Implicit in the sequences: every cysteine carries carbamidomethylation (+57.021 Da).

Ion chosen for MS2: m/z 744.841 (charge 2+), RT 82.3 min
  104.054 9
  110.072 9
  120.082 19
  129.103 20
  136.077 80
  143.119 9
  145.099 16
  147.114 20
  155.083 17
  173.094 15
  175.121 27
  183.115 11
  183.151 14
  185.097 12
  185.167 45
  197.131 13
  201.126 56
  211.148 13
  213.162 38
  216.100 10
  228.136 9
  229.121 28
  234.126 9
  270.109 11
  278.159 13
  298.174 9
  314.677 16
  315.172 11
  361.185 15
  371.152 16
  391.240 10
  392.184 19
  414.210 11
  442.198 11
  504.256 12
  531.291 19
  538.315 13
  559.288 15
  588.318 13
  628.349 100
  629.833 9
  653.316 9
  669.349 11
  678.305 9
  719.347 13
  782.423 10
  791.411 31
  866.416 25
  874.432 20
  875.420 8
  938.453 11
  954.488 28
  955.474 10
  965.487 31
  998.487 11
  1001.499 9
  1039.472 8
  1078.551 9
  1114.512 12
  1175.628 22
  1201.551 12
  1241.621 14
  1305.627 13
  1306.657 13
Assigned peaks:
104.054: Imm-M
120.082: Imm-F
129.103: y1-H2O
145.099: a2
147.114: y1
155.083: b2-H2O
173.094: b2
270.109: b3-H2O
278.159: y2
391.240: y3
538.315: y4
669.349: y5
782.423: y6
954.488: y8
1114.512: y9
1201.551: y10
Sequence: ATDSCGDLMFLMK, probability 99%
Modified residues: only the fixed ones | Calculated mass: 1487.6459 Da | Share of listed intensity explained: 20% | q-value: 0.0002 | Observed mass: 1487.667 Da | Peptide ends: one end was not made by the enzyme

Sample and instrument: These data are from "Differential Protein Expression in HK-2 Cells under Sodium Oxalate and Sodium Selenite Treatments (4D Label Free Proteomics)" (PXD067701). The sample material stems from Homo sapiens. Sample details: strain: HK-2; material: cells. Proteins were subjected to digestion with trypsin. These are HCD spectra acquired on Q Exactive.